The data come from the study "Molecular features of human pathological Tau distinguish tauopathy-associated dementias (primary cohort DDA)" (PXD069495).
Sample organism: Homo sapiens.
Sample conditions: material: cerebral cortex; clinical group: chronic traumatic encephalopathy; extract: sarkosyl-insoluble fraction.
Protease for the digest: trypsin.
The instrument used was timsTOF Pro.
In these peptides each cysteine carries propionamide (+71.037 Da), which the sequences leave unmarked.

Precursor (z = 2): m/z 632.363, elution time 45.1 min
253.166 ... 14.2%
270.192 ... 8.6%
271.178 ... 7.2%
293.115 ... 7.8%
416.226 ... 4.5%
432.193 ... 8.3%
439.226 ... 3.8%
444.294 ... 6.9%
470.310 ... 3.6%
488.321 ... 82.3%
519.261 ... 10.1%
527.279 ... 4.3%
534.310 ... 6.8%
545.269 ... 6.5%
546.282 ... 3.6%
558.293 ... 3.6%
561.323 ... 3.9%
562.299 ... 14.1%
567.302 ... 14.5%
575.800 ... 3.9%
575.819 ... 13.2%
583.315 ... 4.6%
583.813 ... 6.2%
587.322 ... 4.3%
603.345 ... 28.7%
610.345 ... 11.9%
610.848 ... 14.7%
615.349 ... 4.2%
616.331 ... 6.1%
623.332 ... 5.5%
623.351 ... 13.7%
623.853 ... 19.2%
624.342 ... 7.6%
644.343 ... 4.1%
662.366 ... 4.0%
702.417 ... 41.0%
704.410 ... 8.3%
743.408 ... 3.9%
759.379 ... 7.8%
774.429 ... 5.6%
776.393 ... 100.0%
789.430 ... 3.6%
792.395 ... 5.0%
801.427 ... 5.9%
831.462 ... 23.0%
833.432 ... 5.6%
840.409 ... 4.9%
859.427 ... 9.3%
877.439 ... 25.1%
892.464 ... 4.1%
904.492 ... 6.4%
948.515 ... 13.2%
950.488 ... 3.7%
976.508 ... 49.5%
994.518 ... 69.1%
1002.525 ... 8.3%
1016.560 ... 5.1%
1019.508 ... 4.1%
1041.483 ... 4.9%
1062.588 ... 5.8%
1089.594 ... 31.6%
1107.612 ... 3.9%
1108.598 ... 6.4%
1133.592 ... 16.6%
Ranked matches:
1. LRYEVDTVLR (prob. 0.99)
Mods: none | Formula: C56H94N16O17 | Monoisotopic mass: 1262.6983 Da | Intensity explained: 74% | Cleavages seen: 9 of 9 | Protein: Brevican core protein (BCAN, Q96GW7) | Location: 832-841 | Protein's organism: Homo sapiens | Residues the ladder does not order: none
Explained peaks: 253.166 = b2-NH3, 270.192 = b2, 271.178 = y2-NH3, 293.115 = int(YE), 416.226 = y7 2+, 439.226 = b7 2+, 470.310 = y4-H2O, 488.321 = y4, 545.269 = b4-NH3, 562.299 = b4, 567.302 = y9-NH3 2+, 575.819 = y9 2+, 603.345 = y5, 623.351 = p-H2O 2+, 623.853 = p-NH3 2+, 644.343 = b5-NH3, 702.417 = y6, 776.393 = b6, 831.462 = y7, 859.427 = b7-H2O, 877.439 = b7, 948.515 = a8, 976.508 = b8, 994.518 = y8, 1089.594 = b9, 1133.592 = y9-NH3